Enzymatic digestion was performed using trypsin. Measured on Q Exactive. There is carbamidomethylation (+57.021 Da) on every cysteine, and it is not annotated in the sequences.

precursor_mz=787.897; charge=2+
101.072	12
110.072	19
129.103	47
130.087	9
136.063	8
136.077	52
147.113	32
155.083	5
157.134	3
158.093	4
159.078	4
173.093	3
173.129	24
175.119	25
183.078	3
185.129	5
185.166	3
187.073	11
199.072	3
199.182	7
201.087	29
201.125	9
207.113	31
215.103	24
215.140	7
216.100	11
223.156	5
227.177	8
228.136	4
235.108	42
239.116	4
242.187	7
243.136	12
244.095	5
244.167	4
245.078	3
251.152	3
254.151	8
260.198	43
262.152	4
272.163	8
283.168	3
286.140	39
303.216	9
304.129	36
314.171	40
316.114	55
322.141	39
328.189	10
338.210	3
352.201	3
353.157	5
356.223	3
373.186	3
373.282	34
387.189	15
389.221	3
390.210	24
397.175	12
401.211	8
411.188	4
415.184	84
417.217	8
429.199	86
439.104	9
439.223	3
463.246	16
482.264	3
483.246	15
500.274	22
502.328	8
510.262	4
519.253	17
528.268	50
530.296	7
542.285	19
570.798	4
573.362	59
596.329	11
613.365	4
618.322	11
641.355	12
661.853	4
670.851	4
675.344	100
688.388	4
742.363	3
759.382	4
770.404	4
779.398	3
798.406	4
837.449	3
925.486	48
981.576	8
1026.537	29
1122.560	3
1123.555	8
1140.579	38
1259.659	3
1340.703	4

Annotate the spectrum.
101.072 is Q immonium | 110.072 is H immonium | 136.077 is Y immonium | 158.093 is y1-NH3 | 175.119 is y1 | 207.113 is a2 | 235.108 is b2 | 254.151 is internal-ASI-H2O | 262.152 is y2 | 272.163 is internal-ASI | 286.140 is internal-GVE | 304.129 is b3-H2O | 322.141 is b3 | 352.201 is internal-THL | 353.157 is internal-NTH | 373.186 is y3-NH3 | 390.210 is y3 | 417.217 is b4-H2O | 463.246 is y8^2+ | 519.253 is y4 | 570.798 is y10^2+ | 618.322 is y5 | 670.851 is y12^2+ | 675.344 is y6 | 925.486 is y8 | 1026.537 is y9 | 1122.560 is y10-H2O | 1123.555 is y10-NH3 | 1140.579 is y10 | 1340.703 is y12

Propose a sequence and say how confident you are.
YASINTHLGVEQSR (confidence 99%)

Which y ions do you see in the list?
y1, y2, y3, y4, y5, y6, y8, y9, y10 and y12.

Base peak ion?
You are looking at y6 at m/z 675.344, which corresponds to the last 6 residues (GVEQSR), charge 1+.

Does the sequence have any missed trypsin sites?
Count: 0.